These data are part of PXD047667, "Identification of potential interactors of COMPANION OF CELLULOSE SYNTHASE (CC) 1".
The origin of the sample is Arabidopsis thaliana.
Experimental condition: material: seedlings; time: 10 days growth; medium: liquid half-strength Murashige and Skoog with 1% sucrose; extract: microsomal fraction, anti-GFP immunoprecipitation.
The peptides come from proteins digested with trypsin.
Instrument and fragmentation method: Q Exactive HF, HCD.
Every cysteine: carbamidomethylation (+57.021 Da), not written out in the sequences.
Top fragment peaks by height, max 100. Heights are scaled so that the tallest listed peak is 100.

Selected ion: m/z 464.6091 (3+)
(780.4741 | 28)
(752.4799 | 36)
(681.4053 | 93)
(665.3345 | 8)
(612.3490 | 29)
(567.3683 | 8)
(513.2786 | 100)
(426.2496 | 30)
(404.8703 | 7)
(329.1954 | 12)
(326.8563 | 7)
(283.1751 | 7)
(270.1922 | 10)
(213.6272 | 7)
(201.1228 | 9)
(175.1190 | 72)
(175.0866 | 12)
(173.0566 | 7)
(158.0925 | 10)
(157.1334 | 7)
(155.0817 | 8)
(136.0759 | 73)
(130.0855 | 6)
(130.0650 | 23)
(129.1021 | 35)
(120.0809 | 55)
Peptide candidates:
- IRLPSNVVSPPGR - 0.99
Modifications: none | Formula: C61H106N20O17 | Error: +0.7 ppm | Backbone bonds with an ion: 8 of 12 | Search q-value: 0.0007
Peak labels: int. PG 155.0817, y1-NH3 158.0925, y1 175.1190, y4++ 213.6272, b2 270.1922, y3 329.1954, y4 426.2496, y5 513.2786, b5 567.3683, y6 612.3490, b6 681.4053, a7 752.4799, b7 780.4741